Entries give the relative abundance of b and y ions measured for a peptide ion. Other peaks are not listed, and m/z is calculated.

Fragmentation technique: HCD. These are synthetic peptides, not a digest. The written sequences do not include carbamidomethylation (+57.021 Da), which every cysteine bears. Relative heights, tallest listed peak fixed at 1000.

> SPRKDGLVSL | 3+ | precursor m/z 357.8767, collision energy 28
132.102: 1000 = y1
185.092: 13 = b2
219.134: 475 = y2
321.172: 35 = b6++
341.193: 46 = b3
377.714: 201 = b7++
427.248: 159 = b8++
470.764: 141 = b9++
641.337: 92 = b6
754.421: 193 = b7
853.489: 22 = b8

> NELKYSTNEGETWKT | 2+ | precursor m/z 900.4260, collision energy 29
244.093: 1000 = b2
248.160: 370 = y2
357.177: 667 = b3
434.240: 142 = y3
485.272: 76 = b4
535.287: 148 = y4
540.254: 9 = b9++
568.765: 18 = b10++
633.286: 33 = b11++
648.335: 281 = b5
664.330: 35 = y5
683.810: 25 = b12++
721.352: 147 = y6
722.341: 207 = y12++
735.367: 75 = b6
778.883: 236 = y13++
836.415: 49 = b7
840.897: 47 = b14++
843.404: 36 = y14++
850.394: 79 = y7
950.458: 30 = b8
964.437: 92 = y8
1065.485: 125 = y9
1079.500: 58 = b9
1136.522: 22 = b10
1152.517: 381 = y10
1265.564: 88 = b11
1315.580: 625 = y11
1366.612: 112 = b12
1443.675: 231 = y12
1552.691: 67 = b13
1556.759: 49 = y13

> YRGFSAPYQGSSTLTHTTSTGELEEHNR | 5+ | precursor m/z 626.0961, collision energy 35
175.119: 133 = y1
213.614: 56 = y3++
289.162: 123 = y2
306.150: 12 = b5++
320.172: 24 = b2
341.669: 34 = b6++
342.657: 29 = y5++
377.193: 19 = b3
390.195: 187 = b7++
399.199: 106 = y6++
426.221: 174 = y3
463.720: 25 = y7++
471.727: 20 = b8++
492.231: 70 = y8++
504.234: 38 = y13+++
524.262: 38 = b4
537.917: 29 = y14+++
542.755: 42 = y9++
555.263: 241 = y4
564.267: 25 = b10++
586.271: 33 = y10++
607.783: 37 = b11++
609.294: 28 = y16+++
611.294: 139 = b5
636.794: 48 = y11++
638.305: 50 = y17+++
682.331: 1000 = b6
684.306: 364 = y5
686.323: 116 = y19+++
687.318: 93 = y12++
755.848: 109 = y13++
777.361: 24 = b22+++
779.383: 28 = b7
797.390: 193 = y6
806.372: 90 = y14++
862.914: 41 = y15++
913.437: 34 = y16++
926.433: 43 = y7
942.447: 148 = b8
956.953: 26 = y17++
983.454: 108 = y8
1028.980: 78 = y19++
1084.502: 88 = y9
1171.534: 56 = y10
1272.582: 49 = y11
1373.629: 61 = y12

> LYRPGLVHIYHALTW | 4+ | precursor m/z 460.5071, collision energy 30
205.097: 726 = y1
217.132: 21 = b3++
277.155: 19 = b2
294.169: 14 = b5++
306.145: 458 = y2
312.852: 7 = b8+++
350.711: 36 = b6++
400.245: 27 = b7++
418.233: 6 = y10+++
419.229: 22 = y3
433.256: 67 = b3
437.240: 31 = y11+++
450.587: 1000 = b11+++
468.774: 522 = b8++
474.266: 299 = b12+++
511.961: 32 = b13+++
520.769: 13 = y8++
521.625: 7 = y13+++
525.316: 363 = b9++
530.309: 25 = b4
545.644: 74 = b14+++
570.303: 95 = y9++
575.979: 52 = y14+++
587.330: 94 = b5
606.848: 353 = b10++
627.325: 12 = y5
655.356: 84 = y11++
675.378: 757 = b11++
700.414: 187 = b6
710.896: 594 = b12++
767.438: 39 = b13++
790.388: 11 = y6
799.482: 202 = b7
903.472: 9 = y7
936.541: 71 = b8
1049.625: 60 = b9
1212.689: 110 = b10

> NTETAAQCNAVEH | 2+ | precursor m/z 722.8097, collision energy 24
216.098: 698 = b2
285.119: 236 = y2
384.188: 282 = y3
446.188: 413 = b4
517.225: 157 = b5
569.268: 235 = y5
588.262: 224 = b6
615.264: 278 = y11++
665.788: 189 = y12++
716.321: 154 = b7
729.298: 680 = y6
857.357: 543 = y7
928.394: 1000 = y8
999.431: 889 = y9
1100.479: 895 = y10
1229.521: 312 = y11

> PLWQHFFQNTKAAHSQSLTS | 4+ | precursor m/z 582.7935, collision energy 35
106.050: 108 = y1
207.098: 1000 = y2
211.144: 979 = b2
331.674: 308 = b5++
397.223: 266 = b3
405.208: 141 = b6++
478.742: 83 = b7++
525.282: 410 = b4
542.772: 207 = b8++
569.623: 158 = b14+++
598.634: 217 = b15+++
599.793: 156 = b9++
622.304: 94 = y6
641.320: 156 = b16+++
650.317: 166 = b10++
662.341: 451 = b5
670.331: 173 = b17+++
714.365: 83 = b11++
749.883: 175 = b12++
785.402: 163 = b13++
809.409: 334 = b6
830.400: 81 = y8
853.931: 128 = b14++
897.447: 151 = b15++
956.478: 222 = b7

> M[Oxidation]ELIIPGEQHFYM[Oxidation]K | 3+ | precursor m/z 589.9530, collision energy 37
147.113: 180 = y1
277.085: 816 = b2
294.148: 218 = y2
371.173: 49 = y5++
390.169: 782 = b3
457.212: 182 = y3
499.724: 18 = y7++
503.253: 118 = b4
528.234: 104 = y8++
576.761: 1000 = y9++
604.280: 215 = y4
616.337: 12 = b5
633.303: 63 = y10++
741.339: 172 = y5
869.397: 43 = y6
998.440: 34 = y7
1055.462: 140 = y8
1152.514: 348 = y9
1265.598: 16 = y10

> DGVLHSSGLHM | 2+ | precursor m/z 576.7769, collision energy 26
150.058: 111 = y1
173.056: 21 = b2
272.124: 498 = b3
287.117: 343 = y2
384.677: 379 = y7++
385.208: 52 = b4
441.219: 535 = y8++
457.223: 39 = y4
490.753: 84 = y9++
502.251: 1000 = b10++
519.263: 562 = y10++
522.267: 245 = b5
544.255: 112 = y5
609.299: 71 = b6
631.287: 444 = y6
696.331: 21 = b7
753.353: 70 = b8
768.346: 576 = y7
866.437: 442 = b9
881.430: 211 = y8
1003.496: 26 = b10

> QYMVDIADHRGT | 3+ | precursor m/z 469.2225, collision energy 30
120.066: 69 = y1
177.087: 8 = y2
235.627: 186 = y4++
292.129: 59 = b2
293.141: 162 = y5++
328.659: 423 = y6++
333.188: 122 = y3
385.201: 586 = y7++
423.170: 29 = b3
442.715: 822 = y8++
470.247: 1000 = y4
492.249: 881 = y9++
557.769: 511 = y10++
585.274: 649 = y5
637.265: 28 = b5
639.301: 95 = y11++
656.311: 924 = y6
769.395: 158 = y7
884.422: 296 = y8
983.490: 49 = y9

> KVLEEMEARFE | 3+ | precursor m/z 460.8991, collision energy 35
148.060: 144 = y1
228.171: 37 = b2
235.652: 9 = b4++
295.129: 121 = y2
341.255: 90 = b3
391.679: 9 = y6++
451.230: 178 = y3
470.297: 147 = b4
522.267: 1000 = y4
543.784: 15 = b9++
599.340: 341 = b5
651.310: 973 = y5
730.380: 83 = b6
782.350: 147 = y6
859.423: 18 = b7
911.393: 12 = y7

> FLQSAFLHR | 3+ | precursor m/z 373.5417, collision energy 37
156.593: 63 = y2++
175.119: 1000 = y1
213.135: 36 = y3++
261.160: 72 = b2
286.669: 87 = y4++
312.178: 724 = y2
322.187: 20 = y5++
425.262: 719 = y3
572.330: 471 = y4
643.367: 342 = y5
730.399: 401 = y6
858.458: 30 = y7

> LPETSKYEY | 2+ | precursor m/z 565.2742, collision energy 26
182.081: 59 = y1
211.144: 56 = b2
311.124: 8 = y2
340.187: 27 = b3
395.685: 1 = y6++
410.216: 2 = b7++
441.234: 10 = b4
460.206: 4 = y7++
474.187: 7 = y3
474.737: 53 = b8++
508.732: 1000 = y8++
528.266: 4 = b5
602.282: 9 = y4
656.361: 10 = b6
689.314: 23 = y5
790.362: 54 = y6
819.425: 9 = b7
919.404: 73 = y7
948.467: 24 = b8
1016.457: 50 = y8